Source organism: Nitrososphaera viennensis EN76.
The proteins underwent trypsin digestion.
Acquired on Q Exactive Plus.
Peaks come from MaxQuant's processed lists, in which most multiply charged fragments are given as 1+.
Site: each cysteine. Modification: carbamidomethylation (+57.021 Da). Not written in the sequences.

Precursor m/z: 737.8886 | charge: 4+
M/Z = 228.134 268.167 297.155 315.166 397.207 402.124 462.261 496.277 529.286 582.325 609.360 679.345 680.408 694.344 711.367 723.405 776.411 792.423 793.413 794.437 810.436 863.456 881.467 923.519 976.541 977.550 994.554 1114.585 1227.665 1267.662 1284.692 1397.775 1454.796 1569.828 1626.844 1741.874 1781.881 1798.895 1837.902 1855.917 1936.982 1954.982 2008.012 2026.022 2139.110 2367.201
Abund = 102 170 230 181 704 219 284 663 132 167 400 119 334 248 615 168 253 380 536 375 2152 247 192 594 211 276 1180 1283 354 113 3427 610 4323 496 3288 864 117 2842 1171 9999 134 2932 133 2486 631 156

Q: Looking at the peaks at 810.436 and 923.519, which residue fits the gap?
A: The spacing comes out at 113.083. That corresponds to leucine or isoleucine (L/I), residue mass 113.084.

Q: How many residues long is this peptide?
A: The peptide is 31 residues long.

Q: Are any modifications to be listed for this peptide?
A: Negative.

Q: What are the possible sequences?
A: LSNPGLEVIAVGGDGDGLGIGAGHFVSAGRR (99%)

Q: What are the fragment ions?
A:
228.134 → int(AVG)
268.167 → int(PGL)
297.155 → b3-H2O
315.166 → b3
397.207 → int(PGLE)
496.277 → int(PGLEV)
529.286 → y10^2
582.325 → b6
609.360 → int(PGLEVI)
694.344 → b7-NH3
711.367 → b7
776.411 → y16-H2O^2
792.423 → b8-H2O
793.413 → b8-NH3
810.436 → b8
923.519 → b9
976.541 → b10-H2O
994.554 → b10
1114.585 → y11
1227.665 → y12
1267.662 → y13-NH3
1284.692 → y13
1397.775 → y14
1454.796 → y15
1569.828 → y16
1626.844 → y17
1741.874 → y18
1781.881 → y19-NH3
1798.895 → y19
1837.902 → y20-H2O
1855.917 → y20
1936.982 → y21-H2O
1954.982 → y21
2008.012 → y22-H2O
2026.022 → y22
2139.110 → y23
2367.201 → y25